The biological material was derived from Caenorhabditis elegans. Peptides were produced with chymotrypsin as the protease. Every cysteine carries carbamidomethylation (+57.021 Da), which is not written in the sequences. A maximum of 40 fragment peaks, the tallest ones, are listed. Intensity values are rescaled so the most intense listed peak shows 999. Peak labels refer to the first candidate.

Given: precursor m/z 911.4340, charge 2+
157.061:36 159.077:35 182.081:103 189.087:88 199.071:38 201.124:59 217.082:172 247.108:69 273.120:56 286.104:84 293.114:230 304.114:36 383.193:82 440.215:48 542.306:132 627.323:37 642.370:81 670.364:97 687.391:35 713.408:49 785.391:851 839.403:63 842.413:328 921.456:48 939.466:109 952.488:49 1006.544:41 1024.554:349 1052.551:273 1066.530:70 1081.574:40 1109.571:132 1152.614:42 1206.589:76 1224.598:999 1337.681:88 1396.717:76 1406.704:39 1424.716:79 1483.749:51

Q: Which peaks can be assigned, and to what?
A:
182.08: y1
159.08: b2
273.12: b3
542.31: b5
670.36: b7
785.39: b8
842.41: b9
939.47: b10
1052.55: b11
1109.57: b12
1224.60: b13
1337.68: b14
1424.72: b15
293.11: y2-H2O
921.46: b10-H2O
1206.59: b13-H2O
1406.70: b15-H2O
642.37: a7
1024.55: a11
1081.57: a12
1396.72: a15
189.09: int SE-CO
199.07: int SE-H2O
201.12: int LS
217.08: int SE
286.10: int SSE-H2O
304.11: int SSE
383.19: int DGPL

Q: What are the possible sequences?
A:
* SANIRGADGPLGDLSSEY (confidence 0.99)

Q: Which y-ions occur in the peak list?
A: y1.

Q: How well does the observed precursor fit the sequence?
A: Theoretical m/z 911.4343; mass error -0.3 ppm.

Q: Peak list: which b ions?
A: b2, b3, b5, b7, b8, b9, b10, b11, b12, b13, b14 and b15.

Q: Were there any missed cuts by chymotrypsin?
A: The sequence shows 2: after L11 and L14.